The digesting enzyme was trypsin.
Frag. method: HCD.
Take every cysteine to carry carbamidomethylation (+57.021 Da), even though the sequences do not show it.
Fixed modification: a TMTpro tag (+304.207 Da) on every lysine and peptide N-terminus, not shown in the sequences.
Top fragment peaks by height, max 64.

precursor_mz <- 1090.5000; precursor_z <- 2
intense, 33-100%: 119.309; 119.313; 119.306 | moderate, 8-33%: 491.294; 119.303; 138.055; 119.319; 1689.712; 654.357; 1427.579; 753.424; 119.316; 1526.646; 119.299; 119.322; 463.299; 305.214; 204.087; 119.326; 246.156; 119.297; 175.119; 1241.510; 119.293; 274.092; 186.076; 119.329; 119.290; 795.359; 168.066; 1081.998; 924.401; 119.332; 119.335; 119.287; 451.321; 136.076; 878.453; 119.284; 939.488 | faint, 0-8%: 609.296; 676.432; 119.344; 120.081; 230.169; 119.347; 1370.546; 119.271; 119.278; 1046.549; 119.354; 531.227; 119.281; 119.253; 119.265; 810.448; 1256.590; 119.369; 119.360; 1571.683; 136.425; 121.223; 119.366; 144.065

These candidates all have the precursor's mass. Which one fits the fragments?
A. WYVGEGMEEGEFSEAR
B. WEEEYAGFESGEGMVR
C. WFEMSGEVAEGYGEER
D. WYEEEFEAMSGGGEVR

Option A.

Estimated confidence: confident, 99%
Peak labels: 175.119 -> y1; 246.156 -> y2; 609.296 -> y5; 795.359 -> y7; 924.401 -> y8; 1241.510 -> y11; 1370.546 -> y12; 1427.579 -> y13; 1526.646 -> y14; 1689.712 -> y15; 491.294 -> b1; 654.357 -> b2; 753.424 -> b3; 810.448 -> b4; 939.488 -> b5; 1256.590 -> b8; 1571.683 -> b11; 463.299 -> a1; 1081.998 -> p-17(2+); 120.081 -> imm F; 136.076 -> imm Y; 305.214 -> whole tag